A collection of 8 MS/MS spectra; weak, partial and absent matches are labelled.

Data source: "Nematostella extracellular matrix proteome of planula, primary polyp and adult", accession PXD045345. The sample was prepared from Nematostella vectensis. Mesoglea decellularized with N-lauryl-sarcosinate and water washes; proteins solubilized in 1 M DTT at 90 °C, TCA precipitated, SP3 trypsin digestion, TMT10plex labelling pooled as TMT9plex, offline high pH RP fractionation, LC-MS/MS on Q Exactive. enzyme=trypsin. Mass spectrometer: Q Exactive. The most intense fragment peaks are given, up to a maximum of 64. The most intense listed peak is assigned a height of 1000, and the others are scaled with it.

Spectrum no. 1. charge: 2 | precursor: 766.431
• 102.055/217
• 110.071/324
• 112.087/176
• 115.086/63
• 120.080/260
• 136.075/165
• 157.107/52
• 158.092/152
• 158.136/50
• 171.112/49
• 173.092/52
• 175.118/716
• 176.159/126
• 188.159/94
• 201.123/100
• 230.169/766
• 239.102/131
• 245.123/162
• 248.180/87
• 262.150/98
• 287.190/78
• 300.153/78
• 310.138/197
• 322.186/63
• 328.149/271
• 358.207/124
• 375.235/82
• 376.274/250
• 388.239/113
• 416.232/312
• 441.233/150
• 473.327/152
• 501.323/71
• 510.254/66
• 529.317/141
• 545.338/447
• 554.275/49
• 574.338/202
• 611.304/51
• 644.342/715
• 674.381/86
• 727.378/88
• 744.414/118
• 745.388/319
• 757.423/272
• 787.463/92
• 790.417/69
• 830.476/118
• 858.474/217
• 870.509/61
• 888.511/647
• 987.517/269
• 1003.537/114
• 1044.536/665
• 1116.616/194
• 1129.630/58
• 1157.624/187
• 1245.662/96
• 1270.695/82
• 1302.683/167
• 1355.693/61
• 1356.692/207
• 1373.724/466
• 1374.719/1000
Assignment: (+229.16)-GELN(+0.98)TIEGILSR (confident, 99%)
Modifications: a TMT 6/10/11-plex tag on the N-terminus and deamidation on N4 | Elemental formula: C63[13C]4H115N16[15N]O23 | Monoisotopic mass: 1530.8456 Da | Organism: Nematostella vectensis | Precursor neutral mass: 1530.847 Da
Ions assigned:
• 102.055/217 imm(E)
• 110.071/324 unknown
• 112.087/176 imm(R-NH3)
• 115.086/63 unknown
• 120.080/260 unknown
• 136.075/165 unknown
• 157.107/52 y1-H2O
• 158.092/152 y1-NH3
• 158.136/50 unknown
• 171.112/49 internal-GI
• 173.092/52 unknown
• 175.118/716 y1
• 176.159/126 unknown
• 188.159/94 unknown
• 201.123/100 internal-LS
• 230.169/766 cleaved tag
• 239.102/131 unknown
• 245.123/162 y2-NH3
• 248.180/87 unknown
• 262.150/98 y2
• 287.190/78 b1
• 300.153/78 internal-IEG
• 310.138/197 unknown
• 322.186/63 unknown
• 328.149/271 unknown
• 358.207/124 y3-NH3
• 375.235/82 y3
• 376.274/250 unknown
• 388.239/113 a2
• 416.232/312 b2
• 441.233/150 unknown
• 473.327/152 unknown
• 501.323/71 a3
• 510.254/66 unknown
• 529.317/141 b3
• 545.338/447 y5
• 554.275/49 unknown
• 574.338/202 unknown
• 611.304/51 unknown
• 644.342/715 b4
• 674.381/86 y6
• 727.378/88 b5-H2O
• 744.414/118 unknown
• 745.388/319 b5
• 757.423/272 precursor-H2O(2+)
• 787.463/92 y7
• 790.417/69 unknown
• 830.476/118 a6
• 858.474/217 b6
• 870.509/61 y8-H2O
• 888.511/647 y8
• 987.517/269 b7
• 1003.537/114 y9
• 1044.536/665 b8
• 1116.616/194 y10
• 1129.630/58 a9
• 1157.624/187 b9
• 1245.662/96 y11
• 1270.695/82 b10
• 1302.683/167 unknown
• 1355.693/61 unknown
• 1356.692/207 unknown
• 1373.724/466 unknown
• 1374.719/1000 unknown

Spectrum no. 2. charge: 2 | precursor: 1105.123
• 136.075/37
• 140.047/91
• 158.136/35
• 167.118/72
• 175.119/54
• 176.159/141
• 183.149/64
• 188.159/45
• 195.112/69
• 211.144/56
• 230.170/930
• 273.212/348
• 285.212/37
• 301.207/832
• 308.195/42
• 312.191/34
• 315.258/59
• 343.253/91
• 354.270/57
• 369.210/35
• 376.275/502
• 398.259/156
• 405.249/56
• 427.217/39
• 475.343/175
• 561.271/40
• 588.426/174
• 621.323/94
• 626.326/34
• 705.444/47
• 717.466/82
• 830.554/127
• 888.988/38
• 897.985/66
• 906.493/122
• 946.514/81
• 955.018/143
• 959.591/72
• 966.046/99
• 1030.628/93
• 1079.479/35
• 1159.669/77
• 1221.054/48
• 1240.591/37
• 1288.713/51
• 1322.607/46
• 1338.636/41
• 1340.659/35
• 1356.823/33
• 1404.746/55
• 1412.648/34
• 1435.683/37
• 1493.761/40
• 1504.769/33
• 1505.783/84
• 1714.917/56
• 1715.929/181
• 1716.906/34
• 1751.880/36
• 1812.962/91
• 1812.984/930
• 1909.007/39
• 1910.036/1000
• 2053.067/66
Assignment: (+229.16)-APPPLTN(+0.98)EEAELELVK(+229.16) (fairly confident, 95%)
Modifications: a TMT 6/10/11-plex tag on the N-terminus, deamidation on N7 and a TMT 6/10/11-plex tag on K16 | Elemental formula: C94[13C]8H167N19[15N]2O32 | Monoisotopic mass: 2208.2295 Da | Organism: Nematostella vectensis | Precursor neutral mass: 2208.231 Da
Ions assigned:
• 136.075/37 unknown
• 140.047/91 unknown
• 158.136/35 unknown
• 167.118/72 unknown
• 175.119/54 unknown
• 176.159/141 unknown
• 183.149/64 unknown
• 188.159/45 unknown
• 195.112/69 unknown
• 211.144/56 unknown
• 230.170/930 cleaved tag
• 273.212/348 a1
• 285.212/37 unknown
• 301.207/832 b1
• 308.195/42 internal-PPL
• 312.191/34 internal-PLT
• 315.258/59 unknown
• 343.253/91 unknown
• 354.270/57 unknown
• 369.210/35 unknown
• 376.275/502 y1
• 398.259/156 b2
• 405.249/56 internal-PPPL
• 427.217/39 internal-PLTN(+0.98)
• 475.343/175 y2
• 561.271/40 unknown
• 588.426/174 y3
• 621.323/94 internal-PPPLTN(+0.98)
• 626.326/34 unknown
• 705.444/47 b5
• 717.466/82 y4
• 830.554/127 y5
• 888.988/38 unknown
• 897.985/66 y14-NH3(2+)
• 906.493/122 y14(2+)
• 946.514/81 y15-NH3(2+)
• 955.018/143 y15(2+)
• 959.591/72 y6
• 966.046/99 unknown
• 1030.628/93 y7
• 1079.479/35 unknown
• 1159.669/77 y8
• 1221.054/48 unknown
• 1240.591/37 unknown
• 1288.713/51 y9
• 1322.607/46 unknown
• 1338.636/41 unknown
• 1340.659/35 unknown
• 1356.823/33 unknown
• 1404.746/55 unknown
• 1412.648/34 unknown
• 1435.683/37 unknown
• 1493.761/40 unknown
• 1504.769/33 y11
• 1505.783/84 unknown
• 1714.917/56 y13
• 1715.929/181 unknown
• 1716.906/34 b14-H2O
• 1751.880/36 unknown
• 1812.962/91 unknown
• 1812.984/930 unknown
• 1909.007/39 y15
• 1910.036/1000 unknown
• 2053.067/66 unknown

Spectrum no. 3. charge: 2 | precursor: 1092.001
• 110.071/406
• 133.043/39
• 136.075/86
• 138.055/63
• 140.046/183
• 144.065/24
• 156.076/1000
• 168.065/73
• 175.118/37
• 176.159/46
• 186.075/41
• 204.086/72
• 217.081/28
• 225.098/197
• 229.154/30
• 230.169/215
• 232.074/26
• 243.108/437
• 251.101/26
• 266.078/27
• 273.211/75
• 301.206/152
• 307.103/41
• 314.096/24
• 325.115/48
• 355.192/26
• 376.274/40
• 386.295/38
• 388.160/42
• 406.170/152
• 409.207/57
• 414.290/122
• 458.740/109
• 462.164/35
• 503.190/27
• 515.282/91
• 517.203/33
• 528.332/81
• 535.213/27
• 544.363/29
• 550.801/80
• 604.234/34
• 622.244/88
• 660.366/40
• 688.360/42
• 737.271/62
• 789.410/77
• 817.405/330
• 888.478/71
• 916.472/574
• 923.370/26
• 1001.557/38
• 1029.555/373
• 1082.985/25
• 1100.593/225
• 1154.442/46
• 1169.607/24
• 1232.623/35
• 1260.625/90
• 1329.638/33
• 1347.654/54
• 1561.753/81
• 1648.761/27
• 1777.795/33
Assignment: (+229.16)-AINC(+57.02)EVIAC(+57.02)SVDSEYSH (confident, 99%)
Modifications: a TMT 6/10/11-plex tag on the N-terminus, carbamidomethylation on C4 and carbamidomethylation on C9 | Elemental formula: C88[13C]4H144N23[15N]O33S2 | Monoisotopic mass: 2181.9874 Da | Organism: Nematostella vectensis | Precursor neutral mass: 2181.987 Da
Ions assigned:
• 110.071/406 imm(H)
• 133.043/39 imm(C(cam))
• 136.075/86 imm(Y)
• 138.055/63 unknown
• 140.046/183 unknown
• 144.065/24 unknown
• 156.076/1000 y1
• 168.065/73 unknown
• 175.118/37 unknown
• 176.159/46 unknown
• 186.075/41 unknown
• 204.086/72 unknown
• 217.081/28 internal-SE
• 225.098/197 y2-H2O
• 229.154/30 unknown
• 230.169/215 cleaved tag
• 232.074/26 internal-AC(+57.02)
• 243.108/437 y2
• 251.101/26 internal-YS
• 266.078/27 unknown
• 273.211/75 a1
• 301.206/152 b1
• 307.103/41 unknown
• 314.096/24 unknown
• 325.115/48 unknown
• 355.192/26 unknown
• 376.274/40 unknown
• 386.295/38 a2
• 388.160/42 y3-H2O
• 406.170/152 y3
• 409.207/57 unknown
• 414.290/122 b2
• 458.740/109 unknown
• 462.164/35 internal-C(+57.02)SVD
• 503.190/27 internal-NC(+57.02)EV
• 515.282/91 unknown
• 517.203/33 y4-H2O
• 528.332/81 b3
• 535.213/27 y4
• 544.363/29 unknown
• 550.801/80 unknown
• 604.234/34 y5-H2O
• 622.244/88 y5
• 660.366/40 a4
• 688.360/42 b4
• 737.271/62 y6
• 789.410/77 a5
• 817.405/330 b5
• 888.478/71 a6
• 916.472/574 b6
• 923.370/26 y8
• 1001.557/38 a7
• 1029.555/373 b7
• 1082.985/25 precursor-H2O(2+)
• 1100.593/225 b8
• 1154.442/46 y10
• 1169.607/24 unknown
• 1232.623/35 a9
• 1260.625/90 b9
• 1329.638/33 b10-H2O
• 1347.654/54 b10
• 1561.753/81 b12
• 1648.761/27 unknown
• 1777.795/33 unknown

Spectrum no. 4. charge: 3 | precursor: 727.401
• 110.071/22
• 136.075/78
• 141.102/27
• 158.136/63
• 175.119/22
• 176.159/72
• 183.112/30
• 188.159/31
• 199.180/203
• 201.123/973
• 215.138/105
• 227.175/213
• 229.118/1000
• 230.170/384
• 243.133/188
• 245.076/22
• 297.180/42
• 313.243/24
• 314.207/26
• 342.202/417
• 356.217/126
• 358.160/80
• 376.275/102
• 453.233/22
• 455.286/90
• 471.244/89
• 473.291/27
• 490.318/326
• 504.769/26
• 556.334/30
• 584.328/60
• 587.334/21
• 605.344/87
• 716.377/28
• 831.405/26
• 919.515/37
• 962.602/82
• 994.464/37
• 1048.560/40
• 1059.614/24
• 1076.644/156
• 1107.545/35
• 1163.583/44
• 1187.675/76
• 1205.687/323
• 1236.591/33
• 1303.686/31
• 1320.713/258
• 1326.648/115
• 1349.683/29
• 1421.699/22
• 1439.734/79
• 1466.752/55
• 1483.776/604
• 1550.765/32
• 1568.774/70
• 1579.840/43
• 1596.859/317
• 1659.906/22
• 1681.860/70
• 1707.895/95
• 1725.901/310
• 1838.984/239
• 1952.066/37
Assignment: DIILEIYDENK(+229.16)DNK(+229.16) (confident, 99%)
Modifications: a TMT 6/10/11-plex tag on K11 and a TMT 6/10/11-plex tag on K14 | Elemental formula: C91[13C]8H160N20[15N]2O32 | Monoisotopic mass: 2179.1778 Da | Organism: Nematostella vectensis | Precursor neutral mass: 2179.181 Da
Ions assigned:
• 110.071/22 unknown
• 136.075/78 imm(Y)
• 141.102/27 unknown
• 158.136/63 unknown
• 175.119/22 unknown
• 176.159/72 unknown
• 183.112/30 unknown
• 188.159/31 unknown
• 199.180/203 internal-II-CO
• 201.123/973 a2
• 215.138/105 internal-LE-CO
• 227.175/213 internal-II
• 229.118/1000 b2
• 230.170/384 cleaved tag
• 243.133/188 internal-LE
• 245.076/22 internal-DE
• 297.180/42 unknown
• 313.243/24 unknown
• 314.207/26 a3
• 342.202/417 b3
• 356.217/126 internal-ILE
• 358.160/80 unknown
• 376.275/102 y1
• 453.233/22 unknown
• 455.286/90 b4
• 471.244/89 unknown
• 473.291/27 y2-NH3
• 490.318/326 y2
• 504.769/26 unknown
• 556.334/30 a5
• 584.328/60 b5
• 587.334/21 y3-H2O
• 605.344/87 y3
• 716.377/28 internal-DENK(+229.16)
• 831.405/26 unknown
• 919.515/37 unknown
• 962.602/82 y4
• 994.464/37 unknown
• 1048.560/40 unknown
• 1059.614/24 y5-NH3
• 1076.644/156 y5
• 1107.545/35 unknown
• 1163.583/44 unknown
• 1187.675/76 y6-H2O
• 1205.687/323 y6
• 1236.591/33 unknown
• 1303.686/31 y7-NH3
• 1320.713/258 y7
• 1326.648/115 unknown
• 1349.683/29 unknown
• 1421.699/22 unknown
• 1439.734/79 unknown
• 1466.752/55 y8-NH3
• 1483.776/604 y8
• 1550.765/32 unknown
• 1568.774/70 unknown
• 1579.840/43 y9-NH3
• 1596.859/317 y9
• 1659.906/22 unknown
• 1681.860/70 unknown
• 1707.895/95 y10-H2O
• 1725.901/310 y10
• 1838.984/239 y11
• 1952.066/37 y12

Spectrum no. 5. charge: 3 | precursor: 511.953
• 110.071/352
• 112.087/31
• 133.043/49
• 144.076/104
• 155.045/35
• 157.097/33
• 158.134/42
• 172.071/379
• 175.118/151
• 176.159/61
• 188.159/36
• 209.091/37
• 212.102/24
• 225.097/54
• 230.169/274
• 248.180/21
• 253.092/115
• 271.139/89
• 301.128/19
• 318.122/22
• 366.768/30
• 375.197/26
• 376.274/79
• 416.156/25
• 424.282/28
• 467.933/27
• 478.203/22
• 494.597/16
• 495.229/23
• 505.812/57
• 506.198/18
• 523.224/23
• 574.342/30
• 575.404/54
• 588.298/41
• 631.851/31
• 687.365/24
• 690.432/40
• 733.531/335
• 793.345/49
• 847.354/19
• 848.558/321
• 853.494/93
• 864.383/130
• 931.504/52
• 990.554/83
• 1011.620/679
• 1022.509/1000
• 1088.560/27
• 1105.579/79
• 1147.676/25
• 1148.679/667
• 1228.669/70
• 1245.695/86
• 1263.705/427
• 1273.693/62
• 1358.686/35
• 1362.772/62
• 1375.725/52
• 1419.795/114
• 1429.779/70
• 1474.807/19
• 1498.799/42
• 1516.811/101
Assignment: NGVDHYDK(+229.16)K(+229.16) (confident, 99%)
Modifications: a TMT 6/10/11-plex tag on K8 and a TMT 6/10/11-plex tag on K9 | Elemental formula: C62[13C]8H110N16[15N]2O20 | Monoisotopic mass: 1532.8353 Da | Precursor neutral mass: 1532.837 Da
Ions assigned:
• 110.071/352 imm(H)
• 112.087/31 unknown
• 133.043/49 unknown
• 144.076/104 a2
• 155.045/35 b2-NH3
• 157.097/33 internal-GV
• 158.134/42 unknown
• 172.071/379 b2
• 175.118/151 unknown
• 176.159/61 unknown
• 188.159/36 unknown
• 209.091/37 unknown
• 212.102/24 unknown
• 225.097/54 internal-DH-CO
• 230.169/274 cleaved tag
• 248.180/21 unknown
• 253.092/115 internal-DH
• 271.139/89 b3
• 301.128/19 internal-HY
• 318.122/22 unknown
• 366.768/30 unknown
• 375.197/26 unknown
• 376.274/79 y1
• 416.156/25 internal-DHY
• 424.282/28 unknown
• 467.933/27 unknown
• 478.203/22 unknown
• 494.597/16 unknown
• 495.229/23 a5
• 505.812/57 unknown
• 506.198/18 b5-NH3
• 523.224/23 b5
• 574.342/30 unknown
• 575.404/54 unknown
• 588.298/41 unknown
• 631.851/31 unknown
• 687.365/24 unknown
• 690.432/40 unknown
• 733.531/335 y2
• 793.345/49 unknown
• 847.354/19 unknown
• 848.558/321 y3
• 853.494/93 unknown
• 864.383/130 unknown
• 931.504/52 unknown
• 990.554/83 unknown
• 1011.620/679 y4
• 1022.509/1000 unknown
• 1088.560/27 unknown
• 1105.579/79 unknown
• 1147.676/25 unknown
• 1148.679/667 y5
• 1228.669/70 unknown
• 1245.695/86 y6-H2O
• 1263.705/427 y6
• 1273.693/62 unknown
• 1358.686/35 unknown
• 1362.772/62 y7
• 1375.725/52 unknown
• 1419.795/114 y8
• 1429.779/70 unknown
• 1474.807/19 unknown
• 1498.799/42 unknown
• 1516.811/101 unknown

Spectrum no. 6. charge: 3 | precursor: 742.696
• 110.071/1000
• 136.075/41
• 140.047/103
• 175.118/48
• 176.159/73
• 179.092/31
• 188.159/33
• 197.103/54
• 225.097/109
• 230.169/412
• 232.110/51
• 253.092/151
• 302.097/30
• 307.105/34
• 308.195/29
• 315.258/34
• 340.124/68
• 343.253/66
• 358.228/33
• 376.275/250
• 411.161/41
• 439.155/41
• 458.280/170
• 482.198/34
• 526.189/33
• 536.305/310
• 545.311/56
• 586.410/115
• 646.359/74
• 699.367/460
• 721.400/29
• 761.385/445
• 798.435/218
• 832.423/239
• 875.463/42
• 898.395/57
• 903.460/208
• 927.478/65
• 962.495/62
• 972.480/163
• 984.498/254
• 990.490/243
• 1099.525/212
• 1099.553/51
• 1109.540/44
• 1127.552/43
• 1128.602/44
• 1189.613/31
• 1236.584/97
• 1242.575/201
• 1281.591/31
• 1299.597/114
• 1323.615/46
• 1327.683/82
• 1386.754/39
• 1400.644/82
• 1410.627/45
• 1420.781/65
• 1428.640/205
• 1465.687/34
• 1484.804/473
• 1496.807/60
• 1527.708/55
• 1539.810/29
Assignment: (+229.16)-LDSTN(+0.98)AASHDGEVYC(+57.02)K(+229.16) (confident, 99%)
Modifications: a TMT 6/10/11-plex tag on the N-terminus, deamidation on N5, carbamidomethylation on C15 and a TMT 6/10/11-plex tag on K16 | Elemental formula: C88[13C]8H150N22[15N]2O34S | Monoisotopic mass: 2225.0676 Da | Precursor neutral mass: 2225.066 Da
Ions assigned:
• 110.071/1000 imm(H)
• 136.075/41 imm(Y)
• 140.047/103 unknown
• 175.118/48 unknown
• 176.159/73 unknown
• 179.092/31 unknown
• 188.159/33 unknown
• 197.103/54 internal-SH-CO
• 225.097/109 internal-SH
• 230.169/412 cleaved tag
• 232.110/51 unknown
• 253.092/151 internal-HD
• 302.097/30 internal-DGE
• 307.105/34 unknown
• 308.195/29 unknown
• 315.258/34 a1
• 340.124/68 internal-SHD
• 343.253/66 b1
• 358.228/33 unknown
• 376.275/250 y1
• 411.161/41 internal-ASHD
• 439.155/41 internal-HDGE
• 458.280/170 b2
• 482.198/34 unknown
• 526.189/33 unknown
• 536.305/310 y2
• 545.311/56 b3
• 586.410/115 unknown
• 646.359/74 b4
• 699.367/460 y3
• 721.400/29 unknown
• 761.385/445 b5
• 798.435/218 y4
• 832.423/239 b6
• 875.463/42 a7
• 898.395/57 unknown
• 903.460/208 b7
• 927.478/65 y5
• 962.495/62 a8
• 972.480/163 b8-H2O
• 984.498/254 y6
• 990.490/243 b8
• 1099.525/212 y7
• 1099.553/51 a9
• 1109.540/44 b9-H2O
• 1127.552/43 b9
• 1128.602/44 unknown
• 1189.613/31 unknown
• 1236.584/97 y8
• 1242.575/201 b10
• 1281.591/31 b11-H2O
• 1299.597/114 b11
• 1323.615/46 y9
• 1327.683/82 unknown
• 1386.754/39 unknown
• 1400.644/82 a12
• 1410.627/45 b12-H2O
• 1420.781/65 unknown
• 1428.640/205 b12
• 1465.687/34 y11
• 1484.804/473 unknown
• 1496.807/60 unknown
• 1527.708/55 b13
• 1539.810/29 unknown

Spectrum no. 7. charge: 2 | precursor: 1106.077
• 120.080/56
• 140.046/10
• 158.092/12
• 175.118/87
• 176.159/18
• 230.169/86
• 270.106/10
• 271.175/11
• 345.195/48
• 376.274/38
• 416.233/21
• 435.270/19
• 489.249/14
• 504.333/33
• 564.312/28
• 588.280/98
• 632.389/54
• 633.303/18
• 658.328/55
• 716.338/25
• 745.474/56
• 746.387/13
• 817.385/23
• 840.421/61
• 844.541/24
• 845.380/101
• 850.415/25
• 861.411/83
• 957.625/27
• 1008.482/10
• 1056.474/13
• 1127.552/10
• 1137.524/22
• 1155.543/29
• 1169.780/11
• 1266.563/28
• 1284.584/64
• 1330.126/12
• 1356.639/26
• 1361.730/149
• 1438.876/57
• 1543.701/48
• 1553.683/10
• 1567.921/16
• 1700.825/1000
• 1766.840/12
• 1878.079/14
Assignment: (+229.16)-DGSGSLDFEEFLRAVRPS (leaning, 80%) or something else (doubtful, 20%)
Precursor neutral mass: 2210.139 Da
Ions assigned:
• 120.080/56 imm(F)
• 140.046/10 unknown
• 158.092/12 unknown
• 175.118/87 unknown
• 176.159/18 unknown
• 230.169/86 cleaved tag
• 270.106/10 unknown
• 271.175/11 unknown
• 345.195/48 b1
• 376.274/38 unknown
• 416.233/21 unknown
• 435.270/19 unknown
• 489.249/14 b3
• 504.333/33 unknown
• 564.312/28 unknown
• 588.280/98 unknown
• 632.389/54 unknown
• 633.303/18 b5
• 658.328/55 unknown
• 716.338/25 unknown
• 745.474/56 unknown
• 746.387/13 b6
• 817.385/23 unknown
• 840.421/61 unknown
• 844.541/24 unknown
• 845.380/101 unknown
• 850.415/25 unknown
• 861.411/83 b7
• 957.625/27 unknown
• 1008.482/10 b8
• 1056.474/13 unknown
• 1127.552/10 unknown
• 1137.524/22 b9
• 1155.543/29 unknown
• 1169.780/11 unknown
• 1266.563/28 b10
• 1284.584/64 unknown
• 1330.126/12 unknown
• 1356.639/26 unknown
• 1361.730/149 unknown
• 1438.876/57 unknown
• 1543.701/48 unknown
• 1553.683/10 unknown
• 1567.921/16 unknown
• 1700.825/1000 unknown
• 1766.840/12 unknown
• 1878.079/14 unknown

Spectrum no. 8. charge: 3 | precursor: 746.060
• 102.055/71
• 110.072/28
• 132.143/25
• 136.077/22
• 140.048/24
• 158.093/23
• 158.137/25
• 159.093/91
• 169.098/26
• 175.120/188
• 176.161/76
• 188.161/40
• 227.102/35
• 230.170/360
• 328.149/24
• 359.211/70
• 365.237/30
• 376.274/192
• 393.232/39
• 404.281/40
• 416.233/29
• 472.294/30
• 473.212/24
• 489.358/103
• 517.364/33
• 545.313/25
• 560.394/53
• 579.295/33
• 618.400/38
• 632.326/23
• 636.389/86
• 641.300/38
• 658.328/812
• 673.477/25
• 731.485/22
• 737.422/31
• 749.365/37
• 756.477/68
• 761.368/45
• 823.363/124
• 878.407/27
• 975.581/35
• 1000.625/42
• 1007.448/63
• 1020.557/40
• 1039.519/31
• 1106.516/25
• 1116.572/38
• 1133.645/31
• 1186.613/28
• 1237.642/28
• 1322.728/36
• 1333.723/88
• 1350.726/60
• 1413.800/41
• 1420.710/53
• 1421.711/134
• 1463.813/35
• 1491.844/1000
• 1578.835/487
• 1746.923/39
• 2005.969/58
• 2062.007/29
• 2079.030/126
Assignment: (+229.16)-YGEEDK(+229.16)GLLDPAWER (confident, 99%)
Modifications: a TMT 6/10/11-plex tag on the N-terminus and a TMT 6/10/11-plex tag on K6 | Elemental formula: C95[13C]8H156N22[15N]2O31 | Monoisotopic mass: 2235.1577 Da | Organism: Nematostella vectensis | Precursor neutral mass: 2235.158 Da
Ions assigned:
• 102.055/71 imm(E)
• 110.072/28 unknown
• 132.143/25 unknown
• 136.077/22 imm(Y)
• 140.048/24 unknown
• 158.093/23 y1-NH3
• 158.137/25 unknown
• 159.093/91 imm(W)
• 169.098/26 unknown
• 175.120/188 y1
• 176.161/76 unknown
• 188.161/40 unknown
• 227.102/35 unknown
• 230.170/360 cleaved tag
• 328.149/24 unknown
• 359.211/70 unknown
• 365.237/30 a1
• 376.274/192 unknown
• 393.232/39 b1
• 404.281/40 unknown
• 416.233/29 unknown
• 472.294/30 unknown
• 473.212/24 y3-NH3
• 489.358/103 unknown
• 517.364/33 unknown
• 545.313/25 unknown
• 560.394/53 unknown
• 579.295/33 b3
• 618.400/38 unknown
• 632.326/23 unknown
• 636.389/86 unknown
• 641.300/38 y5-NH3
• 658.328/812 y5
• 673.477/25 unknown
• 731.485/22 unknown
• 737.422/31 unknown
• 749.365/37 unknown
• 756.477/68 unknown
• 761.368/45 unknown
• 823.363/124 b5
• 878.407/27 unknown
• 975.581/35 unknown
• 1000.625/42 unknown
• 1007.448/63 unknown
• 1020.557/40 unknown
• 1039.519/31 y9-NH3
• 1106.516/25 unknown
• 1116.572/38 unknown
• 1133.645/31 unknown
• 1186.613/28 unknown
• 1237.642/28 b7
• 1322.728/36 a8
• 1333.723/88 unknown
• 1350.726/60 b8
• 1413.800/41 y10
• 1420.710/53 unknown
• 1421.711/134 unknown
• 1463.813/35 b9
• 1491.844/1000 unknown
• 1578.835/487 b10
• 1746.923/39 b12
• 2005.969/58 unknown
• 2062.007/29 unknown
• 2079.030/126 unknown